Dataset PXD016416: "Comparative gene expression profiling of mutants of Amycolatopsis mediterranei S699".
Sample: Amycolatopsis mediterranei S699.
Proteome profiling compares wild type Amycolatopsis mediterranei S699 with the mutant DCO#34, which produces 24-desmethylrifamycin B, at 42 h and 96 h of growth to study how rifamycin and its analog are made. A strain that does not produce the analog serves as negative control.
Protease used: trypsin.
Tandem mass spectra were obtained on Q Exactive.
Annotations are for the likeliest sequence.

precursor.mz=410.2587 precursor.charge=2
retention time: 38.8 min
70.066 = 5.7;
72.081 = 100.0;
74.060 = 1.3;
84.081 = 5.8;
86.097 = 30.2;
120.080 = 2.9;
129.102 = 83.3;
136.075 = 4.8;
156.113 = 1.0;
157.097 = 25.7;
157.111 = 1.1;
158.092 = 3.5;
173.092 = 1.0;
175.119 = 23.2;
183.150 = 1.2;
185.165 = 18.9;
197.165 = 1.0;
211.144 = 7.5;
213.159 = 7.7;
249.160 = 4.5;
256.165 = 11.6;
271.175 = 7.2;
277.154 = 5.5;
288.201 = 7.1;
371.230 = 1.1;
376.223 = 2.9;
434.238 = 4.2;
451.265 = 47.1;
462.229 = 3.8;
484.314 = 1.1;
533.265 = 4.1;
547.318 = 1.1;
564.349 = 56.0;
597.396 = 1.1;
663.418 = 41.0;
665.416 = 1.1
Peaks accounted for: 175.119 = y1, 288.201 = y2, 451.265 = y3, 564.349 = y4, 663.418 = y5, 157.097 = b2, 256.165 = b3, 158.092 = y1-NH3, 271.175 = y2-NH3, 434.238 = y3-NH3, 547.318 = y4-NH3, 129.102 = a2, 185.165 = internal VL-CO, 213.159 = internal VL, 249.160 = internal LY-CO, 277.154 = internal LY, 376.223 = internal VLY, 72.081 = V immonium, 86.097 = L/I immonium, 136.075 = Y immonium
Match: GVVLYIR
Assignment confidence: 99%
Modifications: none
Chemical formula: C39H66N10O9
Theoretical neutral mass: 818.5014 Da
Protein match: Riboflavin biosynthesis protein RibBA (ribBA, A0A9R0NVB0)
Location: 310-316
Order not shown by the fragments: G1-V2